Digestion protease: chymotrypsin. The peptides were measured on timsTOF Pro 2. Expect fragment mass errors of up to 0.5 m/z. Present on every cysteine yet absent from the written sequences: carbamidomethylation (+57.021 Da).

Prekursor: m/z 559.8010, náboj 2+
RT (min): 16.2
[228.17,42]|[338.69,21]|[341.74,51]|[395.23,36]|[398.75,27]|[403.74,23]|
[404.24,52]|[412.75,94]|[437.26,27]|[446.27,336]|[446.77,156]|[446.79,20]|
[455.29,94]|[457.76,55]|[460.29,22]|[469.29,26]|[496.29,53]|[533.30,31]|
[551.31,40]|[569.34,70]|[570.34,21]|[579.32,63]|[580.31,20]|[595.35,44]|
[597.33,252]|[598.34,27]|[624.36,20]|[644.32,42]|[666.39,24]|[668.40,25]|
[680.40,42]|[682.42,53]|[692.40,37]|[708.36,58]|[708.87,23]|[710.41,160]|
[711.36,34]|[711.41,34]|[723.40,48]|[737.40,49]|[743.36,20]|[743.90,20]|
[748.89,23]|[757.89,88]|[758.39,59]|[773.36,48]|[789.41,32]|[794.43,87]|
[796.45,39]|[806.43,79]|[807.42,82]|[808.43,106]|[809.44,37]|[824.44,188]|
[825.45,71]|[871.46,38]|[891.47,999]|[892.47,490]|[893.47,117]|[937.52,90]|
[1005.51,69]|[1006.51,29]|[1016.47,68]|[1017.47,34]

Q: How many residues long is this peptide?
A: Peptide length = 9 residues.

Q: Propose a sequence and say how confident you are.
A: LNPNRQTIY
Estimated probability: 99%

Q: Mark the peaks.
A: 680.40: y5, 794.43: y6, 891.47: y7, 446.27: y7++, 1005.51: y8, 228.17: b2, 595.35: b5, 723.40: b6, 824.44: b7, 412.75: b7++, 937.52: b8, 806.43: b7-H2O, 807.42: b7-NH3, 796.45: a7, 825.45: b7 M+1, 892.47: y7 M+1, 1006.51: y8 M+1

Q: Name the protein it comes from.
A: Cell adhesion molecule 1 (CADM1, Q9BY67), residues 77 to 85.

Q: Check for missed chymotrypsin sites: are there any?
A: 1 missed: after L1.